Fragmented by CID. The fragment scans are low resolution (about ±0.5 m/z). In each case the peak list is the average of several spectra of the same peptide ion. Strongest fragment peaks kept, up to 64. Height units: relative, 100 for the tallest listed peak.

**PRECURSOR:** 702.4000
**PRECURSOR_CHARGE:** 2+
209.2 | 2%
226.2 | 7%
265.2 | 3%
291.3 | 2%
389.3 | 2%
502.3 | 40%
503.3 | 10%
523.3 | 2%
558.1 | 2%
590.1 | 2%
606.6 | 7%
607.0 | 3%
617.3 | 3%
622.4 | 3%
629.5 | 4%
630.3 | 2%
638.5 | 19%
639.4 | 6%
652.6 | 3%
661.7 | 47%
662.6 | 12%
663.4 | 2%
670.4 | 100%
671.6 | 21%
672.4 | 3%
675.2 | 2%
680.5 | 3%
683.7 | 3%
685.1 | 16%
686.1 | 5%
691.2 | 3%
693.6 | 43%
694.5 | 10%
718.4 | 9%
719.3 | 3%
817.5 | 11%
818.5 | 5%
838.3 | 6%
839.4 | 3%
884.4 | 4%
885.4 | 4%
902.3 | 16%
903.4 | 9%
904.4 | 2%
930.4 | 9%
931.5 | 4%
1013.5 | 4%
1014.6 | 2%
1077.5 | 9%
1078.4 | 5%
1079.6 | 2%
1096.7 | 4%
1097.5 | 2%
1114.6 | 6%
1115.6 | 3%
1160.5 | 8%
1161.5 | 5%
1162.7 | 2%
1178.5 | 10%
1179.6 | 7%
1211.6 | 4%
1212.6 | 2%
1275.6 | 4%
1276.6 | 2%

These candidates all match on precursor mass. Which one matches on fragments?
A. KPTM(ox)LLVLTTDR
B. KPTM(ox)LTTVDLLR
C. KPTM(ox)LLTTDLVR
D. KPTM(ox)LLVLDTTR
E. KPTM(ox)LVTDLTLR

Best fit: E
Number of matched b and y ions: 11 for A, 9 for B, 10 for C, 8 for D and 14 for E.

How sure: 0.99
Peak labels:
m/z 389.3: y3+
m/z 502.3: y4+
m/z 617.3: y5+
m/z 718.4: y6+
m/z 817.5: y7+
m/z 930.4: y8+
m/z 1077.5: y9+
m/z 1178.5: y10+
m/z 1275.6: y11+
m/z 638.5: y11++
m/z 226.2: b2+
m/z 902.3: b8+
m/z 1160.5: y10-H2O+
m/z 209.2: b2-NH3+
m/z 884.4: b8-H2O+
m/z 1211.6: b11-H2O+
m/z 693.6: p-H2O++
m/z 503.3: y4+ iso1
m/z 719.3: y6+ iso1
m/z 818.5: y7+ iso1
m/z 903.4: b8+ iso1
m/z 931.5: y8+ iso1
m/z 1078.4: y9+ iso1
m/z 1179.6: y10+ iso1
m/z 1276.6: y11+ iso1